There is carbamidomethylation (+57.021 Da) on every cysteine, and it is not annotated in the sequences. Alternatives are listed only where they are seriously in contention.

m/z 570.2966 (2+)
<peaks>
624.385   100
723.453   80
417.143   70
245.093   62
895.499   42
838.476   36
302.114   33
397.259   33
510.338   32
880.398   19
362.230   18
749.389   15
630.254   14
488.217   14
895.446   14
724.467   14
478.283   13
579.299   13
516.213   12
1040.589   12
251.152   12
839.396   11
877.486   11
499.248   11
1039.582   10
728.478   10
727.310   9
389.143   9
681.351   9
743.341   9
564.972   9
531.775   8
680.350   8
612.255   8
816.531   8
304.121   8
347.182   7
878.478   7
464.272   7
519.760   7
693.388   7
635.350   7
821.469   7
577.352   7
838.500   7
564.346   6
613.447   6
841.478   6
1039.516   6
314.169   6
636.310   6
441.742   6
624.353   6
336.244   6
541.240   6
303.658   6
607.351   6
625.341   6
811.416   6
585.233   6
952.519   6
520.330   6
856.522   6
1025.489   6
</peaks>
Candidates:
- FN(-nh3)GDVNIHLK | 75%
Matched peaks: b2 = 245.093 | internal-IH = 251.152 | b3 = 302.114 | y6^2 = 362.230 | y3 = 397.259 | b4 = 417.143 | a5 = 488.217 | y4 = 510.338 | b5 = 516.213 | y5-NH3 = 607.351 | y5 = 624.385 | b6 = 630.254 | y6 = 723.453 | b7 = 743.341 | y7 = 838.476 | y8-H2O = 877.486 | y8-NH3 = 878.478 | b8 = 880.398 | y8 = 895.499

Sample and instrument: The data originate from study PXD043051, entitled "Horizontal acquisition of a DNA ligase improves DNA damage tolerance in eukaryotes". The sample analysed here came from Adineta vaga. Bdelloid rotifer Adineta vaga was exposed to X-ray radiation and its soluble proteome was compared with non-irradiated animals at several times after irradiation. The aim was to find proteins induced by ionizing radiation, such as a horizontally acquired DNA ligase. Recorded for this sample: material: whole animal soluble protein extract. Proteins were proteolysed with trypsin. Instrument used: timsTOF Pro.